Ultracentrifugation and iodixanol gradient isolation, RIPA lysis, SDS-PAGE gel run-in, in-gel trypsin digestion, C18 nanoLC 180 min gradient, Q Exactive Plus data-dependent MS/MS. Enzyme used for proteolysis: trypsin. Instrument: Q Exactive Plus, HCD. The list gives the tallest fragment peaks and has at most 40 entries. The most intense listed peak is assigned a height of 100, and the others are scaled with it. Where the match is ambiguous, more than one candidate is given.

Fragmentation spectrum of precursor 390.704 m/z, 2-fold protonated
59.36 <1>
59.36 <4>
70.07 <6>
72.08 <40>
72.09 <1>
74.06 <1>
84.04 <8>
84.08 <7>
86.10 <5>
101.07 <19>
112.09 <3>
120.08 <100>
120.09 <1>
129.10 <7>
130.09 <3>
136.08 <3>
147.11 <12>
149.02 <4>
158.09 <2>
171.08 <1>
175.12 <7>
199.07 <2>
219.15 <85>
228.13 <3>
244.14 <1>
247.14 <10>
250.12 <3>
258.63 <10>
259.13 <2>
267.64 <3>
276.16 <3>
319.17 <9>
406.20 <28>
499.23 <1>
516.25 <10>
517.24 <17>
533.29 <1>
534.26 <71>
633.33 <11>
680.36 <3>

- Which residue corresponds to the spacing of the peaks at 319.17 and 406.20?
  A residue mass of 87.03, that of serine (S), matches the observed gap of 87.03.

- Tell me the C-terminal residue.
  Residue: arginine (R).

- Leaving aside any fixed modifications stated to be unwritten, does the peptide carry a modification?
  None to report.

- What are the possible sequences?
  - FVQSGSR - 0.98

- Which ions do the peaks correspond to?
  120.08 imm(F) | 219.15 a2+ | 534.26 y5+ | 72.08 imm(V) | 406.20 y4+ | 101.07 imm(Q) | 517.24 y5-NH3+ | 633.33 y6+ | 247.14 b2+ | 516.25 y5-H2O+ | 258.63 y5-H2O++ | 319.17 y3+ | 84.04 imm(Q-NH3) | 175.12 y1+ | 228.13 internal VQ | 267.64 y5++ | 112.09 imm(R-NH3) | 158.09 y1-NH3+ | 244.14 y2-H2O+

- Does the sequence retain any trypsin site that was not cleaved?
  There are none.

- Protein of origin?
  Multifunctional procollagen lysine hydroxylase and glycosyltransferase LH3 (PLOD3, O60568), residues 129 to 135.

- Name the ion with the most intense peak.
  m/z: 120.08 | Ion: imm(F) | Description: the immonium ion of phenylalanine

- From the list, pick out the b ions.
  b2.